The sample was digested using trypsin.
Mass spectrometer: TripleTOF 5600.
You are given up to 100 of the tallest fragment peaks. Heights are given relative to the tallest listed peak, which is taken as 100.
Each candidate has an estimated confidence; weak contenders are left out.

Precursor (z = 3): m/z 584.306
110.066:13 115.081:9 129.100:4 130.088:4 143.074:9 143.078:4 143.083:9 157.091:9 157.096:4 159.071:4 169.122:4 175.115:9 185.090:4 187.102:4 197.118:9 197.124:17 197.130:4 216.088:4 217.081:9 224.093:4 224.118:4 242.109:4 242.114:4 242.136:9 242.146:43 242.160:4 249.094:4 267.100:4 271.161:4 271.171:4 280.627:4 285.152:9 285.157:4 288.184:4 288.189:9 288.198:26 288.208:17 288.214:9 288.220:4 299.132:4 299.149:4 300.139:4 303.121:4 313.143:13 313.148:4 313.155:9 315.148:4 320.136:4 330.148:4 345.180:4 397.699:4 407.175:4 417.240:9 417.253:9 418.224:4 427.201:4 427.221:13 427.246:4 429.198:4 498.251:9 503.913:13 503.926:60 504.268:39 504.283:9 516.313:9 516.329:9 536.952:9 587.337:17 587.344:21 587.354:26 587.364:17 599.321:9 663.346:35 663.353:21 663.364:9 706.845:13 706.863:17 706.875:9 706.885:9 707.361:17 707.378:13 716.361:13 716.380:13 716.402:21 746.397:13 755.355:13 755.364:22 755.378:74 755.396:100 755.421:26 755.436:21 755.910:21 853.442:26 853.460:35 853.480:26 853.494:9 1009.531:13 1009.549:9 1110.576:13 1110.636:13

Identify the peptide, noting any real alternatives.
AAVPSGASTGVHEAVELR
Chance of being right: 99%

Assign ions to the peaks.
143.083 = b2+, 242.114 = internal PSG, 242.146 = b3+, 288.198 = y2+, 345.180 = internal STGV, 417.240 = y3+, 418.224 = y7-H2O++, 429.198 = internal EAVE, 503.926 = y15+++, 516.313 = y4+, 536.952 = y16+++, 587.354 = y5+, 599.321 = y11++, 663.346 = y13++, 706.863 = y14++, 707.361 = y14++ isotope, 716.402 = y6+, 755.378 = y15++, 853.460 = y7+, 1009.549 = y9+, 1110.576 = y10+